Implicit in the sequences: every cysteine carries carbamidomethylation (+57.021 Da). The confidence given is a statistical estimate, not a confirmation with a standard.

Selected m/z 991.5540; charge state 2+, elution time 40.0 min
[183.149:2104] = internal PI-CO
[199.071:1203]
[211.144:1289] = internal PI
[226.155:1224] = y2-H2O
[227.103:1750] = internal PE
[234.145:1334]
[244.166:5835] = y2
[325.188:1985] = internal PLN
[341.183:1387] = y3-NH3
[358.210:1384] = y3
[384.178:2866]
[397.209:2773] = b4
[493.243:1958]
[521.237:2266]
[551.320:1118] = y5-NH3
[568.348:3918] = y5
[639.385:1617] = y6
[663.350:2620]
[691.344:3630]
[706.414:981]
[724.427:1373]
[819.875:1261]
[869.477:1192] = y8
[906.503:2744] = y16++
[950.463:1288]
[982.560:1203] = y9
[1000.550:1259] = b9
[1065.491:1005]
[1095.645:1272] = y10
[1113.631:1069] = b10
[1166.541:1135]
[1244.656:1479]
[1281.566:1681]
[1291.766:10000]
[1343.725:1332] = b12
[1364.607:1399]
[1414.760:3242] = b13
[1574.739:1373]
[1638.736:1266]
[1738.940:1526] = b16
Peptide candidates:
  VAPEE(+14.02)HPILLTEAPLNPK - leaning, 75%
  VAPE(+14.02)EHPILLTEAPLNPK - doubtful, 10%
The peaks do not settle the modification site.

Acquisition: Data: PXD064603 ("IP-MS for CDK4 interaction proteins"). The biological source of the sample is Homo sapiens. Flag immunoprecipitation-mass spectrometry was used to find proteins that interact with CDK4, seeking deubiquitinases that control CDK4 stability. HEK-293T cells were transfected with Flag-tagged CDK4 or an empty Flag vector and the anti-Flag pull-downs were compared. Recorded for this sample: strain: HEK-293T; material: cells; genotype: Flag empty vector; treatment: anti-Flag immunoprecipitation; time: 48 h after transfection; extract: Flag M2-agarose pull-down, SDS-PAGE. The digest was prepared with trypsin. The mass spectrometer used was Orbitrap Fusion Lumos, with HCD as the fragmentation method.